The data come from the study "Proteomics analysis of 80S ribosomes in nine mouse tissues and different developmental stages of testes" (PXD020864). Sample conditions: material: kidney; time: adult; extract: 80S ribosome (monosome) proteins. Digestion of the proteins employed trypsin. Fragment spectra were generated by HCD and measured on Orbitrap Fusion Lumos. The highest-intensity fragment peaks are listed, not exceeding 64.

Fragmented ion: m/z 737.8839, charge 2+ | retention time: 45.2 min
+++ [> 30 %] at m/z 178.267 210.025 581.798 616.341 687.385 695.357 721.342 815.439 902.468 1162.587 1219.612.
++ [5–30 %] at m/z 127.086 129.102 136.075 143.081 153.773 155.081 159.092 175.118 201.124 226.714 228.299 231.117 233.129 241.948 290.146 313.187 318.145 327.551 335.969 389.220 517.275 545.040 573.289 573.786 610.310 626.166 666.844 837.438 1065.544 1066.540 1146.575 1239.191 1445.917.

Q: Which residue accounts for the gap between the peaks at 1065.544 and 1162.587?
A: The difference is 97.043, which corresponds to proline (P), residue mass 97.053.

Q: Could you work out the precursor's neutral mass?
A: The m/z less the proton mass (1.00728), all multiplied by 2, is 1473.753 Da.

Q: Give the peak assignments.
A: 175.118 (y1 +R); 290.146 (y2 +D); 389.220 (y3 +V); 517.275 (y4 +Q); 616.341 (y5 +V); 687.385 (y6 +A); 815.439 (y7 +Q); 902.468 (y8 +S); 1065.544 (y9 +Y); 1162.587 (y10 +P); 581.798 (y10^2+); 1219.612 (y11 +G); 610.310 (y11^2+); 666.844 (y12^2+ +I); 143.081 (b2 +AA); 313.187 (b4 +IG); 573.289 (y10-NH3^2+); 127.086 (int. GP-CO); 155.081 (int. GP); 318.145 (int. GPY); 136.075 (immonium Y); 1066.540 (y9 isotope)

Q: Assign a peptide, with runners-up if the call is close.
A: AAIGPYSQAVQVDR
Confidence: 0.99

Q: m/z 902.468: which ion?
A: The signal at m/z 902.468 is annotated y8: the last 8 residues (SQAVQVDR), charge 1+.

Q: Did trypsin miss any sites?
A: Missed sites: 0.

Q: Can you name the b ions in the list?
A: b2 and b4.